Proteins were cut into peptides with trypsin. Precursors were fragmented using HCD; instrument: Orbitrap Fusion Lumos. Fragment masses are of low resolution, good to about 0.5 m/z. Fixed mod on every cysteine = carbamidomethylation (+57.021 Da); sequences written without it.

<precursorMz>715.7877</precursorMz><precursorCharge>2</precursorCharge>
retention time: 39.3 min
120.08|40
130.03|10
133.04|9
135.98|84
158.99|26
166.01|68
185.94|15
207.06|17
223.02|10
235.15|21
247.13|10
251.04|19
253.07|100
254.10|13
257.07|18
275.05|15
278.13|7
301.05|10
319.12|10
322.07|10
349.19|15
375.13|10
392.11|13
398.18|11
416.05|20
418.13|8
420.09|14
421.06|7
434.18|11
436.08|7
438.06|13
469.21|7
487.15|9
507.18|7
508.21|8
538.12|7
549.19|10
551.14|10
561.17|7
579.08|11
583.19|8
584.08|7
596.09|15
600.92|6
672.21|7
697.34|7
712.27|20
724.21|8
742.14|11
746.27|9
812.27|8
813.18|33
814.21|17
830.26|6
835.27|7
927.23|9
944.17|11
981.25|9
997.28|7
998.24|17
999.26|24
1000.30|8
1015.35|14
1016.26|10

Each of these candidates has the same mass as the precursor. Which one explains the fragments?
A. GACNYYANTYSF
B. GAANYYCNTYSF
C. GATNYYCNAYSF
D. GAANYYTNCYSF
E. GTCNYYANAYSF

E, GTCNYYANAYSF. The counts of b and y ions that match are 4 for A, 4 for B, 9 for C, 4 for D and 14 for E.

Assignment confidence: firm, 99%
Identified fragments:
- 253.07: y2
- 135.98: Y immonium
- 166.01: y1
- 120.08: F immonium
- 813.18: b7-NH3
- 158.99: b2
- 416.05: b4-NH3 or y3
- 814.21: b7-NH3 isotope
- 998.24: y8 or b9-NH3
- 596.09: b5
- 1015.35: b9
- 944.17: b8
- 742.14: b6-NH3
- 579.08: b5-NH3
- 1016.26: b9 isotope
- 301.05: b3-H2O
- 319.12: b3
- 927.23: b8-NH3
- 487.15: y4
- 812.27: b7-H2O
- 583.19: y5-H2O
- 672.21: y6
- 997.28: b9-H2O
- 469.21: y4-H2O
- 835.27: y7
- 830.26: b7